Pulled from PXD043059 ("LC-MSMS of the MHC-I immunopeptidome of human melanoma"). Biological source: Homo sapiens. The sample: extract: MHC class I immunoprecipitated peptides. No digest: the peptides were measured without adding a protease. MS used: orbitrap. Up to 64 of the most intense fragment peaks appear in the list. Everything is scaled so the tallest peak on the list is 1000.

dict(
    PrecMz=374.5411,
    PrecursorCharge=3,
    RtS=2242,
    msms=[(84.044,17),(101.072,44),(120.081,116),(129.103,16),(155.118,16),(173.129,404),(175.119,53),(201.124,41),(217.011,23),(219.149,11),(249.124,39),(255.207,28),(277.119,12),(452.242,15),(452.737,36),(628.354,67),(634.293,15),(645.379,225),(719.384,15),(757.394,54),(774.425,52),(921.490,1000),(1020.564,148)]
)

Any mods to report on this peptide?
Modifications to report: none.

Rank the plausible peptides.
1. TVFESRNLR - very strong, 99%

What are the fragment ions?
84.044 = immonium E-H2O, 120.081 = immonium F, 173.129 = a2, 175.119 = y1, 201.124 = b2, 249.124 = int FE-CO, 277.119 = int FE, 452.242 = y7-H2O++, 452.737 = y7-NH3++, 628.354 = y5-NH3, 645.379 = y5, 757.394 = y6-NH3, 774.425 = y6, 921.490 = y7, 1020.564 = y8

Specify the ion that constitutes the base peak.
The annotation at m/z 921.490 is y7, which stands for the last 7 residues (FESRNLR), charge 1+.

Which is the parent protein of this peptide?
Protein FAM174C (FAM174C, Q9BVV8), residues 124 to 132.

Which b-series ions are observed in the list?
b2.

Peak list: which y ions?
y1, y5, y6, y7 and y8.